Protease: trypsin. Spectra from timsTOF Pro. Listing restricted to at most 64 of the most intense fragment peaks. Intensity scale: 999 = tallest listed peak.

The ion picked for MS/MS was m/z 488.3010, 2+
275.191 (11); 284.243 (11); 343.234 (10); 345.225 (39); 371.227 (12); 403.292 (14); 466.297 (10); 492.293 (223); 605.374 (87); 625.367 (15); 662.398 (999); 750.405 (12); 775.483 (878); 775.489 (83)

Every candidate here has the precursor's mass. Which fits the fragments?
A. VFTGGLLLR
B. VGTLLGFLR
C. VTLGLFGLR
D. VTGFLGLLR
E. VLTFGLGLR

C fits best. How many b and y ions match? 0 for A, 3 for B, 6 for C, 1 for D and 2 for E.

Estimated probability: 99%
Fragment matches: y6 (662.398) | y7 (775.483) | y4 (492.293) | y5 (605.374) | y3 (345.225) | b4 (371.227) | a4 (343.234)